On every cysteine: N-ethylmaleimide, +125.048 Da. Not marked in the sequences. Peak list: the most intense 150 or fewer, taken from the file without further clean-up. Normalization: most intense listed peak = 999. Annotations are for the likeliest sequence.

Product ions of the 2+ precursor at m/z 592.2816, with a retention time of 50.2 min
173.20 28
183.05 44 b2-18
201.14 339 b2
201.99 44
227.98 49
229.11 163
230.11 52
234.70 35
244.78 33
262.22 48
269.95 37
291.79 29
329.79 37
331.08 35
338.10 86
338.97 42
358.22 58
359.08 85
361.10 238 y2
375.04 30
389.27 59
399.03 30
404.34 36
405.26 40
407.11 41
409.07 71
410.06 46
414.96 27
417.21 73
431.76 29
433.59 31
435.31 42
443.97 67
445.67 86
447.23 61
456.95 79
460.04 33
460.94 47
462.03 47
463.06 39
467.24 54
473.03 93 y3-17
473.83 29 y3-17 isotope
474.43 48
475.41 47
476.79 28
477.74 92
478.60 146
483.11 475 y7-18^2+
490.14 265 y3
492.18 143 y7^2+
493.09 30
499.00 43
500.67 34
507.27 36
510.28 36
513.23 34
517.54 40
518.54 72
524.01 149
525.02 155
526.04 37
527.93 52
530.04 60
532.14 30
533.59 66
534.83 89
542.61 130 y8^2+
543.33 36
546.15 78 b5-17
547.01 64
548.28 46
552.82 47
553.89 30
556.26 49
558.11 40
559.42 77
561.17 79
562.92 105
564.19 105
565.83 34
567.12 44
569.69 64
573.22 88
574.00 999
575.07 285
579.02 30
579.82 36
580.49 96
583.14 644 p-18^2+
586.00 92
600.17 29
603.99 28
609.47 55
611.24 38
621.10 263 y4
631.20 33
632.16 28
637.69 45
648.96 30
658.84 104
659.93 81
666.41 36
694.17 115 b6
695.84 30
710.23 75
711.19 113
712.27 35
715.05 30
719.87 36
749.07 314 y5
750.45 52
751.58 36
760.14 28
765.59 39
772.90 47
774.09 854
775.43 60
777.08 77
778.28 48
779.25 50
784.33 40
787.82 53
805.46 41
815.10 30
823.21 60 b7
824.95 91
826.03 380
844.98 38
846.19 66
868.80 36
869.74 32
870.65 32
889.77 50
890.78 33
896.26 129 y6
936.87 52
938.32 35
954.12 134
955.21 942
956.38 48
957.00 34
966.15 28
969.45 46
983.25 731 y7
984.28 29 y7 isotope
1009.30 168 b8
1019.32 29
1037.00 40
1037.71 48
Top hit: VTSFQMEWR [99%]
Formula: C53H78N14O15S; Theoretical neutral mass: 1182.5492 Da; Explained intensity: 30%; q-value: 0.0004; Order not shown by the fragments: none

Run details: Proteolytic enzyme: trypsin. The instrument was Orbitrap Fusion Lumos, and the fragmentation method was CID. Expect fragment mass errors of up to 0.5 m/z.